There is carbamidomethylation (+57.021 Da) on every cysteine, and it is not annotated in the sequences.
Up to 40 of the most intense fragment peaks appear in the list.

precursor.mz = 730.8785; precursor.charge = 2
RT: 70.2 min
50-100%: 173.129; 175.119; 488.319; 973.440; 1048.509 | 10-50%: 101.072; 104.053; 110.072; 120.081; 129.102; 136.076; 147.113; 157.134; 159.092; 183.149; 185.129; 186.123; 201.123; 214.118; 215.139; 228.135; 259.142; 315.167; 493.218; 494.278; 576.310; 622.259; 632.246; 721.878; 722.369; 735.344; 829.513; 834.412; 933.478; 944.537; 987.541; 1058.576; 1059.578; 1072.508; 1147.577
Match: MNRDDLLDVLTR, 0.99
Theoretical neutral mass: 1459.7453 Da
Mass error: -2.0 ppm
Explained intensity: 34%
Backbone bonds with an ion: 5 of 11
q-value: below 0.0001
Protein match: Carrier domain-containing protein (MXAN_4291, Q1D4F7)
Residues: 1-12
Taxon: Myxococcus xanthus
Order taken from the database: M1-D4, L6-D8, L10-T11
Marked peaks: {"104.053": "imm. M", "175.119": "y1", "259.142": "y2-NH3", "488.319": "y4", "632.246": "b5", "721.878": "precursor-H2O^2", "722.369": "precursor-NH3^2", "829.513": "y7", "944.537": "y8", "973.440": "b8", "1072.508": "b9"}
Likely interfering peptide: SLNVDVVLECTGR (2+), giving b2 201.123, b3 315.167, y4 493.218, y5 622.259, y6 735.344, y7 834.412, y8 933.478, y9 1048.509, y10 1147.577

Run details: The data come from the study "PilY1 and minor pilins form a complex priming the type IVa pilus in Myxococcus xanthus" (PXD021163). The sample was obtained from Myxococcus xanthus DK 1622. Conditions of this sample: strain: DK1622 derivative. Enzyme: trypsin. The mass spectrometer used for acquisition was Q Exactive.